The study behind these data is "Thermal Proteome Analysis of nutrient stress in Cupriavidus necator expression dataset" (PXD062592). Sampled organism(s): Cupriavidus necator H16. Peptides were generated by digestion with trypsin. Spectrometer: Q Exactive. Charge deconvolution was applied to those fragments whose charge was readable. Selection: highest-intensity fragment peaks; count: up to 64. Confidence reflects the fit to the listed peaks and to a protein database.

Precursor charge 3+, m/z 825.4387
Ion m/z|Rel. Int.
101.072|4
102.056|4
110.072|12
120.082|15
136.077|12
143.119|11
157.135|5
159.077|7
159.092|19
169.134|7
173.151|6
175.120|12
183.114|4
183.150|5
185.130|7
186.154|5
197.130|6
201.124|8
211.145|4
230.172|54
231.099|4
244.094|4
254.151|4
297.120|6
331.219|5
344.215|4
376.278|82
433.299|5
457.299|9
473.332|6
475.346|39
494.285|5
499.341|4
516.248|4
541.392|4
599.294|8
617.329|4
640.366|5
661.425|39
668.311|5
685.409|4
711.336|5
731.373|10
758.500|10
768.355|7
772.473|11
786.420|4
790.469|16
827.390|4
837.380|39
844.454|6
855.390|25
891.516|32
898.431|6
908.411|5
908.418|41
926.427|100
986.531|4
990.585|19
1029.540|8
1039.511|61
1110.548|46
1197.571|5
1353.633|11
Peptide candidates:
* [TMT6plex]-TYGC[Carbamidomethyl]GSAIASSSLVTEWVK[TMT6plex] [very strong]
Modified residues: a TMT 6/10/11-plex tag on the N-terminus, carbamidomethylation on C4 and a TMT 6/10/11-plex tag on K19
Calculated monoisotopic mass: 2473.2929 Da
Precursor mass error: +0.6 ppm
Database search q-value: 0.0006
From protein: Iron-sulfur cluster assembly scaffold protein IscU (iscU, Q0KCH1)
Taxon: Cupriavidus necator
Residues whose order the peaks leave open: G3-C4, S11-L13
Marked peaks: 376.278 y1 +K[TMT6plex] | 475.346 y2 +V | 661.425 y3 +W | 790.469 y4 +E | 891.516 y5 +T | 990.585 y6 +V | 331.219 b1 +[TMT6plex]-T | 494.285 b2 +Y | 711.336 b4 +GC[Carbamidomethyl] | 768.355 b5 +G | 855.390 b6 +S | 926.427 b7 +A | 1039.511 b8 +I | 1110.548 b9 +A | 1197.571 b10 +S | 837.380 b6-H2O | 908.411 b7-H2O | 1353.633 b12-H2O | 827.390 a6 | 898.431 a7 | 157.135 int. AI-CO | 159.077 int. SA | 183.114 int. SL-H2O | 185.130 int. AI | 201.124 int. SL | 231.099 int. TE | 516.248 int. VTEW | 102.056 immonium E | 136.077 immonium Y | 159.092 immonium W | 230.172 intact tag